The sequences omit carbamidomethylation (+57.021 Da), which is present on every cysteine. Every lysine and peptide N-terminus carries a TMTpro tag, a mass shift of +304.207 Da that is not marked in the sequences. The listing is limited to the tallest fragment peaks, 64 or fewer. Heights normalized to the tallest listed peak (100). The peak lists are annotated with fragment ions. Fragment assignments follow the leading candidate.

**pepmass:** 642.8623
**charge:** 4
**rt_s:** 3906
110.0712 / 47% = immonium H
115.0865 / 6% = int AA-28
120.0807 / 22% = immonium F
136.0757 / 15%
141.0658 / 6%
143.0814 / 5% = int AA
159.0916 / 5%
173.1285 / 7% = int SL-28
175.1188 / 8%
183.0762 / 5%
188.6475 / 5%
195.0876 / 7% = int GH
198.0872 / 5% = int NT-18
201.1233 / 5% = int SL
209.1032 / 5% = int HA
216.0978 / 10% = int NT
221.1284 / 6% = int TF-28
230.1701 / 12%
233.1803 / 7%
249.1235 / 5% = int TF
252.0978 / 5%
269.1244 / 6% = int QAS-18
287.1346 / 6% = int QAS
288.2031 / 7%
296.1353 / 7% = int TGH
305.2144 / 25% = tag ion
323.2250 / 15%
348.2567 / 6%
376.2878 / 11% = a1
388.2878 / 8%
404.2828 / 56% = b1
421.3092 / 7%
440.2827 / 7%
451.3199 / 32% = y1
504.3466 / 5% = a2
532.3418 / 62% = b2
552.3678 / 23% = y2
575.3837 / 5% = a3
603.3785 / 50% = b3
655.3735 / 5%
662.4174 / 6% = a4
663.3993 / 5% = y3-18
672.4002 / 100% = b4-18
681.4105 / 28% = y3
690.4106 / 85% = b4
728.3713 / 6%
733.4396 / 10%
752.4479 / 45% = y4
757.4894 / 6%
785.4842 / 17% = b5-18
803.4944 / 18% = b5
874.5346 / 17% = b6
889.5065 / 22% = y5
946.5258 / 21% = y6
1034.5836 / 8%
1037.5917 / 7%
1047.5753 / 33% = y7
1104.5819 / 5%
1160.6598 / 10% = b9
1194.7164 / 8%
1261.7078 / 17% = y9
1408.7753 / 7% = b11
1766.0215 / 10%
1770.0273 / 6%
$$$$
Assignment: VQASLAANTFTITGHAETK
ID confidence: confident, 99%
Calculated mass: 2567.4204 Da
Precursor error: -0.1 ppm
Share of listed intensity explained: 82%
Precursor neutral mass: 2567.420 Da

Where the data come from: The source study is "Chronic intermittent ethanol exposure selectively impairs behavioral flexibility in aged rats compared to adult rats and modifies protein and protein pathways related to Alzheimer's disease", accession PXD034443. The sample is from Rattus norvegicus. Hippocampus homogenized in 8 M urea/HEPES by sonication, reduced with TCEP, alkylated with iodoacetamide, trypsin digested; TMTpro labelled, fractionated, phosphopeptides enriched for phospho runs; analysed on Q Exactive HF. Conditions of this sample: material: hippocampus; time: aged (70 weeks old at start); tmt mix: ethanol gavage and water gavage rats; fraction: 10. Proteins were digested with trypsin. For these measurements the instrument was Q Exactive HF.